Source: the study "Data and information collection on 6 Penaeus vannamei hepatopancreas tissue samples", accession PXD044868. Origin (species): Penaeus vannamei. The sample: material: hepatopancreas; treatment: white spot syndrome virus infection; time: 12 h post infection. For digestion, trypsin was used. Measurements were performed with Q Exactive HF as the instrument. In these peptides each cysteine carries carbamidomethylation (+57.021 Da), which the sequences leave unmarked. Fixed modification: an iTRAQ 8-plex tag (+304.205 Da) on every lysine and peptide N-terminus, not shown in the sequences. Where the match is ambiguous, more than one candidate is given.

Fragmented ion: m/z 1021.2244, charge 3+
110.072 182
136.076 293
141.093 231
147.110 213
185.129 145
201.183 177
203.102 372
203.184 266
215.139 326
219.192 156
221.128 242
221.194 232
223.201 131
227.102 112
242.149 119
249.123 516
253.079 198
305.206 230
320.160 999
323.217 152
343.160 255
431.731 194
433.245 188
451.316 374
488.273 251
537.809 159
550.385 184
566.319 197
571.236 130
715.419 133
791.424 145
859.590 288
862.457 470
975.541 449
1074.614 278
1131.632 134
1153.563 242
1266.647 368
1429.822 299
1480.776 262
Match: SQAEAAIVGMN[Deamidated]GVVPEGGTEPLVVK (confidence 80%)
Precursor neutral mass: 3060.651 Da
Peaks accounted for: 343.16 int AEAA; 451.32 y(1); 550.39 y(2); 571.24 int PEGGTE; 715.42 y(11)^2; 791.42 b(5); 859.59 y(5); 862.46 b(6); 975.54 b(7); 1074.61 b(8); 1131.63 b(9); 1429.82 y(11)